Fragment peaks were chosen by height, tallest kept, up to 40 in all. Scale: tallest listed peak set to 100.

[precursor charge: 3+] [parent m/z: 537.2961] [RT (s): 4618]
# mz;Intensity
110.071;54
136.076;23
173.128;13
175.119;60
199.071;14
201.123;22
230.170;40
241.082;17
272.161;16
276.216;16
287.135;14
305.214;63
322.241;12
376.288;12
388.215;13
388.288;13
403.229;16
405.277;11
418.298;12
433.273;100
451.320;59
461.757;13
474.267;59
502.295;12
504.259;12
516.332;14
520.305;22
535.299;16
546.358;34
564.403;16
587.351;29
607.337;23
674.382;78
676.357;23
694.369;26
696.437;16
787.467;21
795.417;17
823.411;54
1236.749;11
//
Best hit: (+304.21)-QSSSEISLAVER
Confidence: 0.99
Not ruled out: nothing close
PTMs: a TMTpro tag on the N-terminus; Matched intensity: 62%; Bond coverage: 10 of 11; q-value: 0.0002; Observed mass: 1608.866 Da; Order not fixed by the main ion series: V10-E11
Marked peaks: int(IS-CO) (173.13), y1 (175.12), int(IS) (201.12), int(SLA) (272.16), y2-NH3 (287.14), intact tag (305.21), y3 (403.23), a1 (405.28), b1 (433.27), y4 (474.27), b2-H2O (502.30), b2 (520.31), y5 (587.35), b3 (607.34), y6 (674.38), b4-H2O (676.36), b4 (694.37), y7 (787.47), a5 (795.42), b5 (823.41)

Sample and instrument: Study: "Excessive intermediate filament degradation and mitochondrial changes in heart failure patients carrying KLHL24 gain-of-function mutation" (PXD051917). The sample was sourced from Homo sapiens. The peptides result from digestion with trypsin. For these measurements the instrument was Orbitrap Exploris 480 and fragmentation was done by HCD.